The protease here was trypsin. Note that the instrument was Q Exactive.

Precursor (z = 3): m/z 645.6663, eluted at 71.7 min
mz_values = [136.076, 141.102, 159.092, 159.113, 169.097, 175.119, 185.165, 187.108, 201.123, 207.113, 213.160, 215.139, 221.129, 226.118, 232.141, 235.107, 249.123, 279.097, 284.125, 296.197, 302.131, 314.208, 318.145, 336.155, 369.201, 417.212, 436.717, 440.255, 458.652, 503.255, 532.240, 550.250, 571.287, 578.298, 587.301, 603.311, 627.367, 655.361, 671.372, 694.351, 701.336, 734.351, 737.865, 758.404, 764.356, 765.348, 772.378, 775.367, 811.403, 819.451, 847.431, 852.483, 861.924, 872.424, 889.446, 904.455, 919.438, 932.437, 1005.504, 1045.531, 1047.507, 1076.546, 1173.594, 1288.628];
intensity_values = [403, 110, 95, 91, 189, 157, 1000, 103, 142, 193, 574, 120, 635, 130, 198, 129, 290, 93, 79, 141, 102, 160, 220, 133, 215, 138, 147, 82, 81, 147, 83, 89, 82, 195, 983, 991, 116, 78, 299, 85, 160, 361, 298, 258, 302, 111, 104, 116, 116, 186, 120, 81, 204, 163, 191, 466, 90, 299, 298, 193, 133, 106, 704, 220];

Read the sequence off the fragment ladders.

The neutral mass is 1933.977 Da for the 3+ precursor at m/z 645.6663.

y ladder from the C-terminus, baseline water + proton = 19.018:
y1 175.119: +156.101 = R
y2 232.141: +57.022 = G
y3 369.201: +137.060 = H
y5 603.311: +234.110 = a gap that may be A + Y, or F + S, or H + P (this step gives no order)
y6 734.351: +131.040 = M
y7 847.431: +113.080 = L/I
y8 904.455: +57.024 = G
y9 1005.504: +101.049 = T
y10 1076.546: +71.042 = A
y11 1173.594: +97.048 = P
y12 1288.628: +115.034 = D
From the end of the y ladder to the whole peptide (MH+): 646.36 = a stretch that the mass alone does not identify

Start at 1.007 (a proton) and follow the b series from the N-terminus:
b2 213.160: +212.153 = a gap that may be L/I + V (this step gives no order)
b3 314.208: +101.048 = T

Between the cleavages of b 314.208 and y 1288.628, by the precursor mass: 333.16 = a gap that may be F + W (this step gives no order)

Result: [212.153 Da]T[333.16 Da]DPATGLM[234.110 Da]HGR, incomplete where a mass is shown. L stands for leucine or isoleucine, which have the same mass.

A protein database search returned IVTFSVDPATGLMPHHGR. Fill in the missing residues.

IV accounts for the 212.153 gap (calc. 212.152).
FSV accounts for the 333.16 gap (calc. 333.169).
PH accounts for the 234.110 gap (calc. 234.112).
Calculated mass 1933.983 Da; observed 1933.977 Da.

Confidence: high, 99%
Peak annotations: 141.102 int. PA-CO; 159.113 int. SV-CO; 169.097 int. PA; 175.119 y1; 185.165 a2; 187.108 int. SV; 201.123 int. VT; 207.113 int. FS-CO; 213.160 b2; 221.129 int. TF-CO; 232.141 y2; 235.107 int. FS; 249.123 int. TF; 284.125 int. DPA; 296.197 b3-H2O; 314.208 b3; 318.145 int. TFS-H2O; 336.155 int. TFS; 369.201 y3; 503.255 y9++; 571.287 int. PATGLM; 578.298 y11-H2O++; 587.301 y11++; 603.311 y5; 694.351 y13++; 734.351 y6; 737.865 y14++; 811.403 y15++; 847.431 y7; 861.924 y16++; 904.455 y8; 1005.504 y9; 1076.546 y10; 1173.594 y11; 1288.628 y12